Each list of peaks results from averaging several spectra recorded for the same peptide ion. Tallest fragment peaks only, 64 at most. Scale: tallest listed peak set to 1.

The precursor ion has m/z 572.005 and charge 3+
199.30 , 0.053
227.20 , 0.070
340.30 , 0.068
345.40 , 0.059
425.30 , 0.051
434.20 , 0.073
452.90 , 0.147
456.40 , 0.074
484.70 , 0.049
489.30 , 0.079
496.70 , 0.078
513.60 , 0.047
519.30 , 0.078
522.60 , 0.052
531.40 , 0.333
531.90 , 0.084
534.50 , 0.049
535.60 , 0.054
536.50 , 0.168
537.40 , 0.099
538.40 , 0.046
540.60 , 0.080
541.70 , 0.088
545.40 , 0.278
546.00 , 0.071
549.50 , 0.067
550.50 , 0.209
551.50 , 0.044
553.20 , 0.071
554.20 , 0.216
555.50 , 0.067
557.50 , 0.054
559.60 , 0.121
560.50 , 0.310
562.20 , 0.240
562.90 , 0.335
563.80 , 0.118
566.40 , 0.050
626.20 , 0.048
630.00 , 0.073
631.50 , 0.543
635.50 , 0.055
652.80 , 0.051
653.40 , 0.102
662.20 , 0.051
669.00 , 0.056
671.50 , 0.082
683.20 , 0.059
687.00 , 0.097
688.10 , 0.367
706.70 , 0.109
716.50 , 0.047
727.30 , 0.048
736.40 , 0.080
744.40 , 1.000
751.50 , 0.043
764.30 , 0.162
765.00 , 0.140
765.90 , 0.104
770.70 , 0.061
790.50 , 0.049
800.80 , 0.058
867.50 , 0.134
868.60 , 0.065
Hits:
  LLILLSGHPSLNPPSR, probability 0.99
Modified residues: none | Formula: C78H132N22O21 | Calculated monoisotopic mass: 1712.9937 Da | Share of listed intensity explained: 37% | Source protein: SWI/SNF chromatin-remodeling complex subunit sol1 (sol1, O74365) | Protein's organism: Schizosaccharomyces pombe | Residues whose order the peaks leave open: G7-H8, P9-S10, L11-N12, P13-R16
Marked peaks:
199.30 , 0.053 [n/a]
227.20 , 0.070 [b2]
340.30 , 0.068 [b3]
345.40 , 0.059 [n/a]
425.30 , 0.051 [n/a]
434.20 , 0.073 [y8^2]
452.90 , 0.147 [n/a]
456.40 , 0.074 [n/a]
484.70 , 0.049 [n/a]
489.30 , 0.079 [n/a]
496.70 , 0.078 [n/a]
513.60 , 0.047 [n/a]
519.30 , 0.078 [n/a]
522.60 , 0.052 [n/a]
531.40 , 0.333 [y10^2]
531.90 , 0.084 [n/a]
534.50 , 0.049 [n/a]
535.60 , 0.054 [n/a]
536.50 , 0.168 [n/a]
537.40 , 0.099 [n/a]
538.40 , 0.046 [n/a]
540.60 , 0.080 [n/a]
541.70 , 0.088 [n/a]
545.40 , 0.278 [n/a]
546.00 , 0.071 [n/a]
549.50 , 0.067 [n/a]
550.50 , 0.209 [n/a]
551.50 , 0.044 [n/a]
553.20 , 0.071 [n/a]
554.20 , 0.216 [n/a]
555.50 , 0.067 [n/a]
557.50 , 0.054 [n/a]
559.60 , 0.121 [n/a]
560.50 , 0.310 [n/a]
562.20 , 0.240 [n/a]
562.90 , 0.335 [n/a]
563.80 , 0.118 [n/a]
566.40 , 0.050 [b5]
626.20 , 0.048 [n/a]
630.00 , 0.073 [b12^2]
631.50 , 0.543 [y12^2]
635.50 , 0.055 [n/a]
652.80 , 0.051 [n/a]
653.40 , 0.102 [b6]
662.20 , 0.051 [n/a]
669.00 , 0.056 [n/a]
671.50 , 0.082 [n/a]
683.20 , 0.059 [y6]
687.00 , 0.097 [n/a]
688.10 , 0.367 [y13^2]
706.70 , 0.109 [n/a]
716.50 , 0.047 [n/a]
727.30 , 0.048 [n/a]
736.40 , 0.080 [n/a]
744.40 , 1.000 [y14^2]
751.50 , 0.043 [n/a]
764.30 , 0.162 [n/a]
765.00 , 0.140 [n/a]
765.90 , 0.104 [n/a]
770.70 , 0.061 [n/a]
790.50 , 0.049 [n/a]
800.80 , 0.058 [n/a]
867.50 , 0.134 [y8]
868.60 , 0.065 [y8+i]

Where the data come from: The sample derives from Schizosaccharomyces pombe. Acquired with CID fragmentation. MS2 resolution: low (0.5 m/z tolerance).